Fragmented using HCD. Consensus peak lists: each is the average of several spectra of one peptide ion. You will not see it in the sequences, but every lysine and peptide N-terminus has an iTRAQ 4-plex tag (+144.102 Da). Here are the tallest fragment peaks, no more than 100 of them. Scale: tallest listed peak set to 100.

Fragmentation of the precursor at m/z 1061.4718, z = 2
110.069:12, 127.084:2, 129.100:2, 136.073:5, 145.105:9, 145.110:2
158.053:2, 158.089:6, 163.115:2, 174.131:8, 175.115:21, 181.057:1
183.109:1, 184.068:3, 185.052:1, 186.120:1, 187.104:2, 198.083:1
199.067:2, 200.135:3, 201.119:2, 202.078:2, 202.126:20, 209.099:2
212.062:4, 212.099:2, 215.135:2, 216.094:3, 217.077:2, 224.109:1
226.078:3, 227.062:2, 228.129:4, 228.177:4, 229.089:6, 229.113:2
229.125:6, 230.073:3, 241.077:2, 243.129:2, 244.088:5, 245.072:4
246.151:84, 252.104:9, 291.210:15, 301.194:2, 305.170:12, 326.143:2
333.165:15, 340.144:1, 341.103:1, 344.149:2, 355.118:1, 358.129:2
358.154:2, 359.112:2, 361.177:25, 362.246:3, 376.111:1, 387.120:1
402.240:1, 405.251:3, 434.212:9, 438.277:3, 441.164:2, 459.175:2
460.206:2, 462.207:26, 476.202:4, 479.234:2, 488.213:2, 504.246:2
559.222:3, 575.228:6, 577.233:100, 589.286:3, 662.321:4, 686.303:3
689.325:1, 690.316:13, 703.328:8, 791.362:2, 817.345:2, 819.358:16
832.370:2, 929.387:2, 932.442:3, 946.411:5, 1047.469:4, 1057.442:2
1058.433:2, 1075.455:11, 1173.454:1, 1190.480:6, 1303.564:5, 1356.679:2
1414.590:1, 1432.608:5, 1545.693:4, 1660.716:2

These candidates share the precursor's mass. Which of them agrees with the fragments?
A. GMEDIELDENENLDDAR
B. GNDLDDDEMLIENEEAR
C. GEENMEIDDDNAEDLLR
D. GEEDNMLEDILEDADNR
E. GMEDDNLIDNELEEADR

Candidate A. Compare the matched b and y ions: 22 for A, 4 for B, 3 for C, 5 for D and 9 for E.

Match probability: 99%
Peak labels: tag ion (145.110); y1-NH3 (158.089); a1 (174.131); y1 (175.115); int. NL-CO (200.135); int. DI-CO (201.119); b1 (202.126); int. IE-CO (215.135); int. EN-CO (216.094); int. ED-CO (217.077); int. EN-H2O (226.078); int. ED-H2O (227.062); int. NL (228.129); int. DI (229.113); y2-NH3 (229.125); int. IE (243.129); int. EN (244.088); int. ED (245.072); y2 (246.151); a2 (305.170); b2 (333.165); int. EDI-H2O (340.144); int. DEN-H2O (341.103); y3-NH3 (344.149); int. NEN (358.129); int. EDI (358.154); int. DEN (359.112); y3 (361.177); int. MED (376.111); a3 (434.212); y4-NH3 (459.175); b3 (462.207); y4 (476.202); b4-H2O (559.222); b4 (577.233); y5 (589.286); a5 (662.321); y6-NH3 (686.303); b5 (690.316); y6 (703.328); a6 (791.362); b6 (819.358); y7 (832.370); y8-NH3 (929.387); b7 (932.442); y8 (946.411); b8 (1047.469); y9-H2O (1057.442); y9-NH3 (1058.433); y9 (1075.455); y10-NH3 (1173.454); y10 (1190.480); y11 (1303.564); y12-H2O (1414.590); y12 (1432.608); y13 (1545.693); y14 (1660.716)